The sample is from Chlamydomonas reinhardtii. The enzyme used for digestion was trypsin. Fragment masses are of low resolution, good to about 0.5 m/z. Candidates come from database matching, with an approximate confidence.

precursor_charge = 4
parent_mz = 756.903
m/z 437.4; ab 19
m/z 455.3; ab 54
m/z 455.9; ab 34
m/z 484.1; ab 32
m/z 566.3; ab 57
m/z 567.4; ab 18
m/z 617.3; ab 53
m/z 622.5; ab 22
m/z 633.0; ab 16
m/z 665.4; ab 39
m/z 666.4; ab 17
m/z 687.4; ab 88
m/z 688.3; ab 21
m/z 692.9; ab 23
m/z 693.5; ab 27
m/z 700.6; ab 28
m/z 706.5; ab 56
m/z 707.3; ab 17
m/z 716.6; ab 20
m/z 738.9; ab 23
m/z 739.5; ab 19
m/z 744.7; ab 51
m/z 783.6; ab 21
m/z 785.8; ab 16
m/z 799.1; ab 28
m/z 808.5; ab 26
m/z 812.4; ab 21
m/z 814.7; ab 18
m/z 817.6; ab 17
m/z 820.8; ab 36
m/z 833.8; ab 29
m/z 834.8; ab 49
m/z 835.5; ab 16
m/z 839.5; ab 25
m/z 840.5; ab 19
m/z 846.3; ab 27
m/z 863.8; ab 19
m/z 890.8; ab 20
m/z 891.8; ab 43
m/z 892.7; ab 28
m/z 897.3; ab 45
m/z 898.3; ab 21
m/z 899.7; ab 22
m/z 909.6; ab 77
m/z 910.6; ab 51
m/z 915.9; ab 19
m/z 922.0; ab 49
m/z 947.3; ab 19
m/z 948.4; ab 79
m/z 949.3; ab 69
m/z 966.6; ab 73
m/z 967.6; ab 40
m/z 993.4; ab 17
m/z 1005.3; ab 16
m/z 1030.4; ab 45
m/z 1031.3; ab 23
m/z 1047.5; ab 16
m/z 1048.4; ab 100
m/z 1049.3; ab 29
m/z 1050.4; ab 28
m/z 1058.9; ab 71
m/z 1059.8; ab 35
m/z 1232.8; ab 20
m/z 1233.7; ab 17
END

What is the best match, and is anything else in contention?
VYAGVLITMQRPPNAGLNYGPFVEYVR
Probability: 99%
Competing matches: none

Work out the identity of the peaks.
- y3+, 437.4
- y4+, 566.3
- y5+, 665.4
- y6+, 812.4
- y7+, 909.6
- y8+, 966.6
- y8++, 484.1
- y10++, 622.5
- y16++, 897.3
- y21+++, 808.5
- b7+, 716.6
- b8+, 817.6
- b11+, 1232.8
- b11++, 617.3
- b17++, 891.8
- b19++, 1030.4
- b20++, 1058.9
- b18++ or b9+, 948.4
- y4+ iso1, 567.4
- y5+ iso1, 666.4
- y7+ iso1, 910.6
- y8+ iso1, 967.6
- b11+ iso1, 1233.7